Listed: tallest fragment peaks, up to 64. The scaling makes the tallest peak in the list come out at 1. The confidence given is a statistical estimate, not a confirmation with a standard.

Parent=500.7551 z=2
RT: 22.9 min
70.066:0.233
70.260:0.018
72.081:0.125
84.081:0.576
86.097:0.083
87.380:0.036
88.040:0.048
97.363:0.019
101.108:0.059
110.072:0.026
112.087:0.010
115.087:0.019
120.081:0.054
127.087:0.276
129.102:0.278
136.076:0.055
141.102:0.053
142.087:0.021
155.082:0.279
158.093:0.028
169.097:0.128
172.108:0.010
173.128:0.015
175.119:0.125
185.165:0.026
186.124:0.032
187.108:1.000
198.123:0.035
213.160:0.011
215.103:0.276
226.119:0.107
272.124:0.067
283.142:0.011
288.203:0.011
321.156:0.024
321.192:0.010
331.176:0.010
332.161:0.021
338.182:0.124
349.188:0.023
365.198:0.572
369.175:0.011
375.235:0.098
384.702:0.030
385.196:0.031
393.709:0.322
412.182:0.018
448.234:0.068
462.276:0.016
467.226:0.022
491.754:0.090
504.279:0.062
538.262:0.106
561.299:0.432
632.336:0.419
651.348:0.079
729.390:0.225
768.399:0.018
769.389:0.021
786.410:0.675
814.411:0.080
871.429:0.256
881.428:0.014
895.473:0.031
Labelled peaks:
70.066 → imm P
72.081 → imm V
86.097 → imm L/I
88.040 → a1
112.087 → imm R-NH3
127.087 → int GP-CO
141.102 → int PA-CO
155.082 → int GP
158.093 → y1-NH3
169.097 → int PA
175.119 → y1
187.108 → a2
215.103 → b2
226.119 → int GPA
272.124 → b3
283.142 → int GPAG
288.203 → y2
365.198 → y7^2+
369.175 → b4
375.235 → y3
384.702 → y8-H2O^2+
385.196 → y8-NH3^2+
393.709 → y8^2+
491.754 → prec-H2O^2+
504.279 → y4
561.299 → y5
632.336 → y6
729.390 → y7
768.399 → y8-H2O
769.389 → y8-NH3
786.410 → y8
First choice: DVGPAGESLR (0.99)
Mods: none | Chemical formula: C41H69N13O16 | Calculated mass: 999.4985 Da | Intensity explained: 73% | Cleavages seen: 8 of 9 | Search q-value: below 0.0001 | Source protein: Toxic anion resistance family protein (Pden_2951, A1B691) | Protein's organism: Paracoccus denitrificans | Neutral mass: 999.496 Da | Order taken from the database: D1-V2

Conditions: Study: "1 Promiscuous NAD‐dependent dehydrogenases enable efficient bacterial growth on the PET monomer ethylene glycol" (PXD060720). The origin of the sample is Paracoccus denitrificans SD1. The sample: material: cells. The protease here was trypsin. Instrument: Orbitrap Exploris 480; fragmentation: HCD.